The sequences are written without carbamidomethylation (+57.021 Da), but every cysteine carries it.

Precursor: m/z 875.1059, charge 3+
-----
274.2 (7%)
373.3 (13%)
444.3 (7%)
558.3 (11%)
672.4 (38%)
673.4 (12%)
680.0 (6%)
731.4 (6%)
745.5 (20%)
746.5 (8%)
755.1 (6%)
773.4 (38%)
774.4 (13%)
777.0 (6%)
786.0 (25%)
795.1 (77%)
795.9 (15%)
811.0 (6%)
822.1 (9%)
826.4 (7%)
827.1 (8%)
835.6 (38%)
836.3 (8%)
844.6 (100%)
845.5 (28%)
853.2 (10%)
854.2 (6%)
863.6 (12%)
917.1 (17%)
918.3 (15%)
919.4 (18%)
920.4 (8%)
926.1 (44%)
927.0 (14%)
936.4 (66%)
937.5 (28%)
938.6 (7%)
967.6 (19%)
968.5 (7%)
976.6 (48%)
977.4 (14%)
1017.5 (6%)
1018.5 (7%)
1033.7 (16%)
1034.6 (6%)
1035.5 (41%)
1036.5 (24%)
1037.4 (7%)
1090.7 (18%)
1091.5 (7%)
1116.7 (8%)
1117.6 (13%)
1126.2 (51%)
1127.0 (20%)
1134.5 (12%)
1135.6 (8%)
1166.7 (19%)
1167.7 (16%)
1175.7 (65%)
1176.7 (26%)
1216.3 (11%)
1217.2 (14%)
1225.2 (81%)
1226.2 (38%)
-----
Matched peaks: {"y2 +VR": 274.2, "y3 +V": 373.3, "y4 +A": 444.3, "y5 +N": 558.3, "y6 +N": 672.4, "y7 +T": 773.4, "y8 +Y": 936.4, "y9 +V": 1035.5, "y10 +V": 1134.5, "y14(2+)": 755.1, "y16(2+) +PV": 853.2, "b6": 731.4, "b8 +ST": 919.4, "b13(2+)": 680.0, "b14(2+) +M": 745.5, "b15(2+) +V": 795.1, "b16(2+) +V": 844.6, "b17(2+) +Y": 926.1, "b18(2+) +T": 976.6, "b19(2+) +N": 1033.7, "b20(2+) +N": 1090.7, "b21(2+) +A": 1126.2, "b22(2+) +V": 1175.7, "b23(2+) +V": 1225.2, "y9-H2O": 1017.5, "b15-H2O(2+)": 786.0, "b16-H2O(2+)": 835.6, "b17-H2O(2+)": 917.1, "b18-H2O(2+)": 967.6, "b22-H2O(2+)": 1166.7, "b23-H2O(2+)": 1216.3, "y10-NH3 or b21-NH3(2+)": 1117.6, "y6 iso1": 673.4, "y7 iso1": 774.4, "b8 iso1": 920.4, "y8 iso1": 937.5, "y9 iso1": 1036.5, "y10 iso1": 1135.6}
Match: RLETACSTPVGEGMVVYTNNAVVR (firm, 99%)
Calculated mass: 2622.2894 Da
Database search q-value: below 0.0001

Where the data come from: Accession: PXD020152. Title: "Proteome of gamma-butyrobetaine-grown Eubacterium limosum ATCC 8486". This sample is of Eubacterium limosum origin. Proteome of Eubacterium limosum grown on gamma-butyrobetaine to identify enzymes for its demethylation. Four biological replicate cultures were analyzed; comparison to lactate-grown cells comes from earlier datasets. Enzyme: trypsin. Mass spectrometer used: Orbitrap Fusion. Fragment tolerance: 0.5 m/z.